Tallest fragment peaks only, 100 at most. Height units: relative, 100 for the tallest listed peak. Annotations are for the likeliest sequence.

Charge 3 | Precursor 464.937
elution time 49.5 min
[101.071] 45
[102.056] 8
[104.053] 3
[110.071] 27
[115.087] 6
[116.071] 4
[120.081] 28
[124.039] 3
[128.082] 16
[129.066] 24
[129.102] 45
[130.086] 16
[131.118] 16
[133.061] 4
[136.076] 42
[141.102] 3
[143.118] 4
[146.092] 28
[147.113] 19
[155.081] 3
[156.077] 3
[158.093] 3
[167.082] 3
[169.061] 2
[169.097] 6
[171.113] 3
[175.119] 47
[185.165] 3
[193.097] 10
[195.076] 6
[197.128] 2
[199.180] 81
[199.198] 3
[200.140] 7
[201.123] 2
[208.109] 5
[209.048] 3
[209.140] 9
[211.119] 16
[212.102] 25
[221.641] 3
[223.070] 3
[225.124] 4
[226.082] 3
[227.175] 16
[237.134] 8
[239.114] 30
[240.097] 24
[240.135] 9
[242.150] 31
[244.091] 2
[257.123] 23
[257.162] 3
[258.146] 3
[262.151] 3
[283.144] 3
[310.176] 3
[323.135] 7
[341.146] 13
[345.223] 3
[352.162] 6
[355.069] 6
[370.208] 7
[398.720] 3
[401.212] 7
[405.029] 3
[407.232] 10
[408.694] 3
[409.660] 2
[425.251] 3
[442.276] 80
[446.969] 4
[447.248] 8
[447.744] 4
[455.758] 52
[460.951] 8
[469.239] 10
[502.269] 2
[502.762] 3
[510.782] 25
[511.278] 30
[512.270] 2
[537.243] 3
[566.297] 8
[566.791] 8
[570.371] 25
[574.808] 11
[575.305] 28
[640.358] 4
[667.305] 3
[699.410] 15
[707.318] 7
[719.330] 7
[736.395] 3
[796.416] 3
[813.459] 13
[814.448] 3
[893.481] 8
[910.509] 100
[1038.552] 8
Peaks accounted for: y1 175.119; y3 345.223; y4 442.276; y4++ 221.641; y5 570.371; y6 699.410; y7 813.459; y7++ 407.232; y8 910.509; y8++ 455.758; y11++ 640.358; b2 227.175; y1-NH3 158.093; y2-NH3 257.162; y4-NH3 425.251; y7-NH3++ 398.720; y8-NH3 893.481; y8-NH3++ 447.248; y9-H2O++ 510.782; y9-NH3++ 511.278; y10-H2O++ 574.808; y10-NH3++ 575.305; a2 199.180; PA-CO internal 141.102; AV-CO internal 143.118; PA internal 169.097; AV internal 171.113; PN internal 212.102; NE-H2O internal 226.082; EK-H2O internal 240.135; LQ internal 242.150; NE internal 244.091; QQ internal 257.123; EK internal 258.146; PNE-H2O internal 323.135; PNE internal 341.146; LQQ internal 370.208; PNEK internal 469.239; Q immonium 101.071; E immonium 102.056
Best hit: ILQQPNEKPAVR
Est. probability: 75%
Competing matches: IIQQPNEKPAVR (confidence 20%)
Measured neutral mass: 1391.789 Da

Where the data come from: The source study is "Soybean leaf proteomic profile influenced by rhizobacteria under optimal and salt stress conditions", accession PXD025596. Sample: Glycine max. The sample was digested using trypsin. Source instrument: Q Exactive HF.